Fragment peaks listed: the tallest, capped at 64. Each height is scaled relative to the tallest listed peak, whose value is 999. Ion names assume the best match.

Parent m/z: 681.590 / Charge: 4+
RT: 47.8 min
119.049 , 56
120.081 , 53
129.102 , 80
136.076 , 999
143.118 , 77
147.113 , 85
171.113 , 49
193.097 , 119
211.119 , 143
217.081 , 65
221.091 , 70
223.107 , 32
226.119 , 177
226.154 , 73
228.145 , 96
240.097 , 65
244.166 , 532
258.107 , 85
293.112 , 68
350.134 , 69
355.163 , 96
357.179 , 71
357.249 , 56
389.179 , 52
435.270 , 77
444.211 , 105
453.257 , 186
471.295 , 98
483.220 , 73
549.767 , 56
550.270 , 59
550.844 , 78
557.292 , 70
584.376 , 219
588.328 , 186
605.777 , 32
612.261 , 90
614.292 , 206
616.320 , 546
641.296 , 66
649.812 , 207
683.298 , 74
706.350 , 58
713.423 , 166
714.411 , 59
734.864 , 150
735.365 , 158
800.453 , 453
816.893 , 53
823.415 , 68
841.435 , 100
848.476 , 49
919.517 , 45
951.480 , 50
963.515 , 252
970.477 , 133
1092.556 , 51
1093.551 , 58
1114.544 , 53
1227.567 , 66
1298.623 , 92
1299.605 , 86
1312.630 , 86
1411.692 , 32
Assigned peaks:
147.113: y1
244.166: y2
357.249: y3
471.295: y4
584.376: y5
713.423: y6
800.453: y7
963.515: y8
1092.556: y9
1312.630: y11
228.145: b2
453.257: b4
616.320: b5
841.435: b7
970.477: b8
549.767: b9^2
1227.567: b10
614.292: b10^2
1298.623: b11
649.812: b11^2
1411.692: b12
706.350: b12^2
734.864: b13^2
129.102: y1-H2O
226.154: y2-H2O
211.119: b2-NH3
823.415: b7-H2O
605.777: b10-NH3^2
641.296: b11-NH3^2
588.328: a5
143.118: int IG-CO
171.113: int IG
193.097: int GY-CO
217.081: int SE
221.091: int GY
226.119: int PQ
240.097: int QE-H2O
258.107: int QE
293.112: int YE
350.134: int GYE
355.163: int PQE
357.179: int EIN
389.179: int PQY
444.211: int SEIN
483.220: int PQEQ
612.261: int PQEQE
683.298: int PQEQEA
136.076: Y immonium
550.270: b9^2 iso1
735.365: b13^2 iso1
1093.551: y9 iso1
Likeliest peptide: ARPQYPQEQEAIGYEYSEINIPK
Posterior probability: 0.99
Other candidates: none
Modified residues: none; Intensity explained: 91%; Bonds covered: 19 of 22; Precursor neutral mass: 2722.331 Da; Residues the ladder does not order: A1-R2, P3-Q4, P6-Q7

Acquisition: Sample species: Homo sapiens. For digestion, trypsin was used. Which fragmentation method? HCD.